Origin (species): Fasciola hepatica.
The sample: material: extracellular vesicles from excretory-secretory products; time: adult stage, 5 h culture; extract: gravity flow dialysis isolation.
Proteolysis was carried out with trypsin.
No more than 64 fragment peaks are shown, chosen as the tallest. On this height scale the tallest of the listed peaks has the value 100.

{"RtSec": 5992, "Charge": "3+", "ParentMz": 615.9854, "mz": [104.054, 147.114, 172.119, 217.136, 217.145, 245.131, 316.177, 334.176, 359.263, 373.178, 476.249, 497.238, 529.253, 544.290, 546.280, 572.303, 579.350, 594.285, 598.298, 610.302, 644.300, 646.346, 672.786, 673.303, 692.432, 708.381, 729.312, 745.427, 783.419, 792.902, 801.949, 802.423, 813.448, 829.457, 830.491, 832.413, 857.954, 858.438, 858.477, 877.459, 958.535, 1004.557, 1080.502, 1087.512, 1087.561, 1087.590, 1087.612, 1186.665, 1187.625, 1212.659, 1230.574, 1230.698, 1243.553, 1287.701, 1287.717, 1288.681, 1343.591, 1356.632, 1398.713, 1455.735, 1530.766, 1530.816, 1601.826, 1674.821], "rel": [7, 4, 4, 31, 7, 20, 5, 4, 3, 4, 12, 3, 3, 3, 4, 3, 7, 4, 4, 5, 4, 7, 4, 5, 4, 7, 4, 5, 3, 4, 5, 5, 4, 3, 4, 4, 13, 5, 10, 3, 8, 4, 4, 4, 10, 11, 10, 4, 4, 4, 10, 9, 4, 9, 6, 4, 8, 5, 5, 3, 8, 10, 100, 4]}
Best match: MLADQTVEEHIGYLVK
Confidence in the match: 0.99
Mass error: +0.1 ppm; Intensity explained: 53%; Cleavages seen: 12 of 15
Peak assignments:
- 104.054: immonium M
- 147.114: y1
- 217.136: a2
- 245.131: b2
- 334.176: int IGY
- 359.263: y3
- 544.290: y9^2
- 572.303: y15^3
- 579.350: y5
- 610.302: prec-17^3
- 692.432: y6
- 708.381: y12^2
- 792.902: y14-17^2
- 857.954: y15^2
- 958.535: y8
- 1087.590: y9
- 1186.665: y10
- 1287.701: y11
- 1398.713: y12-17
- 1530.766: y13
- 1601.826: y14